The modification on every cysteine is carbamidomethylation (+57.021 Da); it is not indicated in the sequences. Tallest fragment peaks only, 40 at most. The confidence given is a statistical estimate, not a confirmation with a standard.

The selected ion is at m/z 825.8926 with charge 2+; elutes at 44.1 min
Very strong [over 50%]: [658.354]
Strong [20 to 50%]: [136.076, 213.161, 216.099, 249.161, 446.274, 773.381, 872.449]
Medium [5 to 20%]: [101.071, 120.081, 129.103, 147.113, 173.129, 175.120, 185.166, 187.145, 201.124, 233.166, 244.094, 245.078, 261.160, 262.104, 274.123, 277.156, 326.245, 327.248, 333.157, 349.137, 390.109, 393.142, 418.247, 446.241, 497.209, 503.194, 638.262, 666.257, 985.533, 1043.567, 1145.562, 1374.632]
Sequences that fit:
#1 IYGGDCIVDPDGTIR, 99%
PTMs: only the fixed ones
Chemical formula: C70H111N19O25S
Intensity explained: 69%
Bonds covered: 8 of 14
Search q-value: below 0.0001
Neutral mass: 1649.771 Da
Order taken from the database: I1-Y2, G3-D5, P10-D11, G12-I14
Peaks accounted for: y6 658.354 | a2 249.161 | imm(Y) 136.076 | y8 872.449 | y7 773.381 | IV internal 213.161 | y4 446.274 | b2 277.156 | IV-CO internal 185.166 | y13 1374.632 | y1 175.120 | y9 985.533 | YGGD internal 393.142 | y10 1145.562 | b6 666.257 | a6 638.262 | GGDC internal 390.109 | CI internal 274.123

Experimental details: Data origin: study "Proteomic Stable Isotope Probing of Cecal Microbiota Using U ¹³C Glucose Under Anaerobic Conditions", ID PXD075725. Proteomic stable isotope probing was used to identify active members of mouse cecal microbiota that assimilate carbon from glucose. Cecal microbiota were incubated anaerobically in deoxygenated M9 medium with 100% U-13C glucose, and proteins were analysed by metaproteomics to measure 13C incorporation. Conditions of this sample: organism: mouse cecal microbiota; treatment: 100% U-13C glucose labelling; medium: deoxygenated M9 medium with 0.3 g/L sodium thioglycolate; setting: anaerobic incubation. Enzyme used for proteolysis: trypsin. These are HCD spectra acquired on Orbitrap Fusion Lumos.